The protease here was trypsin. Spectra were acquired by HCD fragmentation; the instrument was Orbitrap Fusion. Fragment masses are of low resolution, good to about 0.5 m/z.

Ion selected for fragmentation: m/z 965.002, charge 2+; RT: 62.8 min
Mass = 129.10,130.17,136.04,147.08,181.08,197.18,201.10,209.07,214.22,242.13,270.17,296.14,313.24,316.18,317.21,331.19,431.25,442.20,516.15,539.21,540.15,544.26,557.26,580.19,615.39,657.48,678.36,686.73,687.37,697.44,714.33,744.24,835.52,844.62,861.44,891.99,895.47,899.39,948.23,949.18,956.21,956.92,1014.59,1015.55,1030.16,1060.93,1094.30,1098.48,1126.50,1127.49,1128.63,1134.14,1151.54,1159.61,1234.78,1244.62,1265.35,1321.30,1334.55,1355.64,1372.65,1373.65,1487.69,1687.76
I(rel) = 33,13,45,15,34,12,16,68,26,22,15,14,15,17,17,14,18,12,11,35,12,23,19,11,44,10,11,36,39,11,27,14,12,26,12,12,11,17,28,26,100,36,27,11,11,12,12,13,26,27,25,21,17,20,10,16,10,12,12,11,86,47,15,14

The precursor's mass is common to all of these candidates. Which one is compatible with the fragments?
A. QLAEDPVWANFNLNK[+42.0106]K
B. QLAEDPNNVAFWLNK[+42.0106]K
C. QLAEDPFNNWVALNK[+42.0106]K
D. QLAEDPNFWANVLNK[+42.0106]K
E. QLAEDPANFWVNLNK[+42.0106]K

The answer is C. Matched b and y ions per candidate: 15 for A, 16 for B, 19 for C, 16 for D and 15 for E.

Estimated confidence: very likely
Explained peaks: 956.21 [precursor-18^2], 1372.65 [y11], 1373.65 [y11 isotope], 615.39 [y5], 687.37 [y11^2], 956.92 [precursor-17^2], 539.21 [b5-18], 129.10 [y1-18], 1014.59 [y8], 714.33 [y6], 214.22 [a2], 844.62 [y14^2], 1128.63 [y9], 544.26 [y4], 242.13 [b2], 557.26 [b5], 431.25 [y3], 317.21 [y2], 313.24 [b3], 1487.69 [y12], 147.08 [y1], 296.14 [b3-17], 1687.76 [y14], 442.20 [b4], 835.52 [y14-18^2], 891.99 [b15^2 or y15-18^2], 1015.55 [y8 isotope], 697.44 [y6-17]